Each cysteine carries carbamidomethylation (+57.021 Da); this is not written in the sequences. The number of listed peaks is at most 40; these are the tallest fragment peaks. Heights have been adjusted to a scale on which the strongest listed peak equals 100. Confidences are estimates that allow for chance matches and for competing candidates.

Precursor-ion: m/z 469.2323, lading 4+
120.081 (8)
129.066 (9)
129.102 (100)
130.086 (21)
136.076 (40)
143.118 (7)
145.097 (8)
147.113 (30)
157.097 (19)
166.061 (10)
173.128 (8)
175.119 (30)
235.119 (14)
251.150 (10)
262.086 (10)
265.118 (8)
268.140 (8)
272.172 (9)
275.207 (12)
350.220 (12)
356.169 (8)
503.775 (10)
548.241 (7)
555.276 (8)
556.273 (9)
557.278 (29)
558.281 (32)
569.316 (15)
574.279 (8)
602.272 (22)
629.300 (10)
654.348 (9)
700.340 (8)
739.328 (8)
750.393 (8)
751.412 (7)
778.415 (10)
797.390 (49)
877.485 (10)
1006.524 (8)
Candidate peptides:
- IRDCGHEYGTVTGRPR (probable)
Elemental formula: C77H124N28O25S
Precursor mass error: -0.6 ppm
Explained intensity: 22%
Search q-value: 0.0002
Identified fragments:
120.081 (8) <?>
129.066 (9) <?>
129.102 (100) <?>
130.086 (21) <?>
136.076 (40) <immonium Y>
143.118 (7) <?>
145.097 (8) <?>
147.113 (30) <?>
157.097 (19) <?>
166.061 (10) <?>
173.128 (8) <?>
175.119 (30) <y1+>
235.119 (14) <?>
251.150 (10) <?>
262.086 (10) <?>
265.118 (8) <?>
268.140 (8) <?>
272.172 (9) <y2+>
275.207 (12) <?>
350.220 (12) <?>
356.169 (8) <?>
503.775 (10) <y9++>
548.241 (7) <?>
555.276 (8) <?>
556.273 (9) <?>
557.278 (29) <?>
558.281 (32) <?>
569.316 (15) <y5-NH3+>
574.279 (8) <a5+>
602.272 (22) <b5+>
629.300 (10) <?>
654.348 (9) <?>
700.340 (8) <?>
739.328 (8) <b6+>
750.393 (8) <?>
751.412 (7) <?>
778.415 (10) <?>
797.390 (49) <?>
877.485 (10) <?>
1006.524 (8) <?>

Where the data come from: The digesting enzyme was trypsin. These are HCD spectra acquired on Q Exactive HF.